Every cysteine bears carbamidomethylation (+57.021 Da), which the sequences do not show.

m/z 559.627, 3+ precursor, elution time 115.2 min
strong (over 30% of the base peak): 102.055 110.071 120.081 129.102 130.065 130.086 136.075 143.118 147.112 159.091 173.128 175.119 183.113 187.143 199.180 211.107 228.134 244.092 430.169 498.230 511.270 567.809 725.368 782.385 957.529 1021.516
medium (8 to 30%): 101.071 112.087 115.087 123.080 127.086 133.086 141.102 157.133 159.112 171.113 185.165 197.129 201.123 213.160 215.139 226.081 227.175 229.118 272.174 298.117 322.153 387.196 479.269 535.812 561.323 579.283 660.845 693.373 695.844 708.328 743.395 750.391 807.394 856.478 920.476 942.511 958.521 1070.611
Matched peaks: 175.119 = y1, 322.153 = y2, 579.283 = y4, 708.328 = y5, 807.394 = y6, 920.476 = y7, 1021.516 = y8, 511.270 = y8++, 567.809 = y9++, 660.845 = y10++, 725.368 = y11++, 782.385 = y12++, 228.134 = b2, 387.196 = y3-CH4SO, 743.395 = y6-CH4SO, 856.478 = y7-CH4SO, 957.529 = y8-CH4SO, 479.269 = y8-CH4SO++, 1070.611 = y9-CH4SO, 535.812 = y9-CH4SO++, 693.373 = y11-CH4SO++, 750.391 = y12-CH4SO++, 211.107 = b2-NH3, 430.169 = internal NEW, 102.055 = immonium E, 112.087 = immonium R-NH3, 159.091 = immonium W
First choice: INEWLTLVEKEM[Oxidation]R
Confidence in the match: 0.99
Intensity explained: 46%; Bonds covered: 11 of 12; Protein match: Cytoplasmic dynein 1 heavy chain 1 (DYNC1H1, Q14204); Species: Homo sapiens; Measured neutral mass: 1675.859 Da; Order not shown by the fragments: K10-E11

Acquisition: Species: Homo sapiens. The sample: strain: primary erythroid progenitor (CFU-E) cells; material: whole cell lysate; clinical group: healthy donor; treatment: unstimulated, growth factor deprived; method: label-free LC-MS/MS, Q Exactive. For digestion, trypsin was used. The fragments were produced by HCD.